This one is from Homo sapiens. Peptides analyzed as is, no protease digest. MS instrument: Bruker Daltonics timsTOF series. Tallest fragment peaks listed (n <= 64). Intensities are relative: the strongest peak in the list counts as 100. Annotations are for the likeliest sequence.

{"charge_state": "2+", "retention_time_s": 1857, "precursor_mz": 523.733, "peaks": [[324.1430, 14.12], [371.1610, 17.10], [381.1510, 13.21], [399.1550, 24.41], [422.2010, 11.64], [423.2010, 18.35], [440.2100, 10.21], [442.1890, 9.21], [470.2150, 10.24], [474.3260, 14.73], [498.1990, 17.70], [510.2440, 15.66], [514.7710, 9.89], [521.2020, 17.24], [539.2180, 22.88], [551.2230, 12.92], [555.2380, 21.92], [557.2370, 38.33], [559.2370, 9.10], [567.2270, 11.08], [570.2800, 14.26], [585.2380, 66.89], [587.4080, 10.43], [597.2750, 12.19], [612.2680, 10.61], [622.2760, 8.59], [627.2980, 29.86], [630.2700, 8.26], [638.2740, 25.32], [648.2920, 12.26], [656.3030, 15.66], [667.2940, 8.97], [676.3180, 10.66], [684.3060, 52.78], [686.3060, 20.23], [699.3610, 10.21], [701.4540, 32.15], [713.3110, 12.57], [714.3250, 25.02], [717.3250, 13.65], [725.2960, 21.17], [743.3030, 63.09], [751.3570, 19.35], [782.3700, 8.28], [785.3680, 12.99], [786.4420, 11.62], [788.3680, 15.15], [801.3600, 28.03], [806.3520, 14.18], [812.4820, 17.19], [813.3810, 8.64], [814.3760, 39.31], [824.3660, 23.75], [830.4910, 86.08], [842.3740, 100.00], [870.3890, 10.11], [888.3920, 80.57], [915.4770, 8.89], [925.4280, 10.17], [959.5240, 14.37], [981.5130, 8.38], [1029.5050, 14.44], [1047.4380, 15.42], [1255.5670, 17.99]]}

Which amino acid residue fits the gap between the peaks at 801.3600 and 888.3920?
The spacing of 87.0320 matches serine (S), whose residue mass is 87.0320.

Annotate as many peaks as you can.
* 399.1550 = internal-SSSH
* 498.1990 = internal-SSHW
* 510.2440 = internal-SHWV
* 539.2180 = b6-H2O+
* 627.2980 = y4+
* 714.3250 = y5+
* 725.2960 = b7-H2O+
* 743.3030 = b7+
* 801.3600 = y6+
* 814.3760 = a8+
* 824.3660 = b8-H2O+
* 842.3740 = b8+
* 870.3890 = y7-H2O+
* 888.3920 = y7+

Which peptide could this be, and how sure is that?
1. GTSSSHWVW: 99%
Probable co-eluting peptide: SEENITIKL, 2+, precursor 523.79. Ions: y4+ 474.3260, y5+ 587.4080, y6+ 701.4540, y7+ 830.4910, b8+ 915.4770, y8+ 959.5240